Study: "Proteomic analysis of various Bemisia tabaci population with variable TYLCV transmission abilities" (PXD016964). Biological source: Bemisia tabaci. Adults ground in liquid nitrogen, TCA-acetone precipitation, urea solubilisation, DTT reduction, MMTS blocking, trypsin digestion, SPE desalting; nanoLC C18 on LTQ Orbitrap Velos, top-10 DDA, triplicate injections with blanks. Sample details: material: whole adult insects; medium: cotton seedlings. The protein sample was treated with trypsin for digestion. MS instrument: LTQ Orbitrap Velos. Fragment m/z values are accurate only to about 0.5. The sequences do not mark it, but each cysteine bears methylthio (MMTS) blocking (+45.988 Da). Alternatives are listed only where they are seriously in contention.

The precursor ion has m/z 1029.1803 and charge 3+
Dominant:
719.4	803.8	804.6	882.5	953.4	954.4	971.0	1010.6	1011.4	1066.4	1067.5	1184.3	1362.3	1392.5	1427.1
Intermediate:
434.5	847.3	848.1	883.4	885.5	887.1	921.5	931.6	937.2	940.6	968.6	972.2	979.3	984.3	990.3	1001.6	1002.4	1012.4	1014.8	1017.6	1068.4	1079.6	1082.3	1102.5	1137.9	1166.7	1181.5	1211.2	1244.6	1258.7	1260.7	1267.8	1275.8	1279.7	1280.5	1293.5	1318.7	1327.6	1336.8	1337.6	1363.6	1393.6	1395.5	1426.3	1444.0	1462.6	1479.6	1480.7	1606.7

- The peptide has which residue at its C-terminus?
  Lysine, symbol K.

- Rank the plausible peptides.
  SINVSDIKDFSWSPTDNILAYWVAESK (0.99)

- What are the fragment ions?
  719.4 y6, 803.8 y14++, 847.3 y15++, 882.5 y7, 883.4 y7 isotope, 931.6 y16-H2O++, 940.6 y16++, 953.4 y8, 954.4 y8 isotope, 1001.6 b18-H2O++, 1010.6 b18++, 1066.4 y9, 1067.5 y9 isotope, 1102.5 b20++ or b10-NH3, 1293.5 y11 or y22++, 1327.6 y23-H2O++, 1336.8 y23++, 1362.3 b24++, 1392.5 b12, 1393.6 b12 isotope, 1427.1 b25++, 1479.6 b13, 1480.7 b13 isotope, 1606.7 y14